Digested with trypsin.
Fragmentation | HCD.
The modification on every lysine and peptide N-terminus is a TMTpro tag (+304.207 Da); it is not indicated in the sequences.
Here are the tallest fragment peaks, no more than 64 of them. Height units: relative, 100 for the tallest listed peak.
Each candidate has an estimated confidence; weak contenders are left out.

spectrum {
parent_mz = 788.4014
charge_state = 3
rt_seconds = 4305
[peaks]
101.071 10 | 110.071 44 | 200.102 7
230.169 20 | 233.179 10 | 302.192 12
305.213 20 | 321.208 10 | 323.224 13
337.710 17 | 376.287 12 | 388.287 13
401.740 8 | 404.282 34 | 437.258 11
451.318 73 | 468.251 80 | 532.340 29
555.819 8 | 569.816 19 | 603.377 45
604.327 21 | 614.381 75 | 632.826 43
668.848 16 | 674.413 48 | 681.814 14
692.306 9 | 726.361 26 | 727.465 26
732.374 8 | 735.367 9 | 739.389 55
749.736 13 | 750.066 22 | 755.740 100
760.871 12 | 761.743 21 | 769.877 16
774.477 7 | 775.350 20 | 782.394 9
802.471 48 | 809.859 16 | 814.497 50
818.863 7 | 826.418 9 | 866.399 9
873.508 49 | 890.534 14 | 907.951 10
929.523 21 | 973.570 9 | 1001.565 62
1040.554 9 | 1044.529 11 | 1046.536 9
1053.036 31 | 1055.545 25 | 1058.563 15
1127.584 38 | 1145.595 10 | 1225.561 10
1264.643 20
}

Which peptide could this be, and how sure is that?
VQAAQAQHS[Phospho]EDSLYK, probability 0.99

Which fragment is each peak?
y1 (451.318); y2 (614.381); y3 (727.465); y4 (814.497); y5 (929.523); y6 (1058.563); y7 (1225.561); y8^2+ (681.814); b1 (404.282); b2 (532.340); b3 (603.377); b4 (674.413); b5 (802.471); b6 (873.508); b7 (1001.565); b8^2+ (569.816); b11^2+ (775.350); b12^2+ (818.863); y6-18 (1040.554); y7-98 (1127.584); y8-98 (1264.643); y8-98^2+ (632.826); y10-98^2+ (732.374); b9-98^2+ (604.327); b10-98^2+ (668.848); b11-98^2+ (726.361); b12-98^2+ (769.877); b12-18^2+ (809.859); b13-98^2+ (826.418); b13-18^2+ (866.399); b14-98^2+ (907.951); a1 (376.287); a5 (774.477); a7 (973.570); parent-98^3+ (755.740); parent-18^3+ (782.394); QA internal (200.102); immonium Q (101.071); immonium H (110.071); intact tag (305.213)

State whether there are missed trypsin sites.
Zero missed sites.

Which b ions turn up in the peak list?
b1, b2, b3, b4, b5, b6, b7, b8, b11 and b12.